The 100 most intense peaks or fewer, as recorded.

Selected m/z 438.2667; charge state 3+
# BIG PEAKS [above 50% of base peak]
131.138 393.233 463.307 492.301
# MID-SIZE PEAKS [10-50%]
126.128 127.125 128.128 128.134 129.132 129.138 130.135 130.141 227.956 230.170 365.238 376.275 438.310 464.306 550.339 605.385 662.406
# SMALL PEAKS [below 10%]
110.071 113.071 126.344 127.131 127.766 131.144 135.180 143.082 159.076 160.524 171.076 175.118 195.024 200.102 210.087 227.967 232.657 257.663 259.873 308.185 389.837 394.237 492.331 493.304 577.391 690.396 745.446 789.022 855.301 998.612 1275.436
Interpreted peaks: y1 = 376.275; y2 = 463.307; y3 = 550.339; b1 = 393.233; b2 = 492.301; b3 = 605.385; b4 = 662.406; y5-H2O = 690.396; b5-H2O = 745.446; a1 = 365.238; a3 = 577.391; internal GT = 159.076; intact tag = 230.170; tag reporter = 126.128; tag reporter = 127.125; tag reporter = 127.131; tag reporter = 128.128; tag reporter = 128.134; tag reporter = 129.132; tag reporter = 129.138; tag reporter = 130.135; tag reporter = 130.141; tag reporter = 131.138; tag reporter = 131.144; b1 M+1 = 394.237; y2 M+1 = 464.306; b2 M+1 = 493.304
Top hit: [TMT6plex]-YVIGTSSK[TMT6plex], very strong, 99%
Modifications: a TMT 6/10/11-plex tag on the N-terminus and a TMT 6/10/11-plex tag on K8; Share of listed intensity explained: 83%; Cleavages seen: 7 of 7; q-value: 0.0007; Source protein: Large ribosomal subunit protein eL6 (RpL6, Q9V9W3); Organism: Drosophila melanogaster; Precursor neutral mass: 1311.778 Da

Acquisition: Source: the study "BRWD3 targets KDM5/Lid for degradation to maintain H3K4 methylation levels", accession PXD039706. Sample source (organism): Drosophila melanogaster. Proteolysis was carried out with trypsin. Recorded with HCD fragmentation (instrument: Orbitrap Fusion).